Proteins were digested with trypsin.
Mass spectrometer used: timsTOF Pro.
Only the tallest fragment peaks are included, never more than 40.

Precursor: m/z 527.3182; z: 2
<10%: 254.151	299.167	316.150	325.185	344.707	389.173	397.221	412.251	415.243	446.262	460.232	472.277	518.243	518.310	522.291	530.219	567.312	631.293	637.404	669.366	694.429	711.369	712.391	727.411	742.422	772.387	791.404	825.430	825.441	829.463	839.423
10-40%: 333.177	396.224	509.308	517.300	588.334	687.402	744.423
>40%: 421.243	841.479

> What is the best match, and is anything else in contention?
VLPGVAAIKGE
Match confidence: very high, 99%
Other contenders: none found

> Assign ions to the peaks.
333.177,y3+
446.262,y4+
517.300,y5+
588.334,y6+
687.402,y7+
744.423,y8+
841.479,y9+
421.243,y9++
316.150,y3-NH3+
518.310,parent-H2O++
254.151,int(PGV)
325.185,int(PGVA)
396.224,int(PGVAA)
509.308,int(PGVAAI)

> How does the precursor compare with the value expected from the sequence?
The calculated m/z equals 527.3188; accordingly, the error equals -1.1 ppm.

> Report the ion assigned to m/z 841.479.
You are looking at y9+ at m/z 841.479, which corresponds to the last 9 residues (PGVAAIKGE), charge 1+.

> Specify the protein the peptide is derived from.
Phosphoglycerate kinase (pgk, A0A076J553), residues 407 to 417.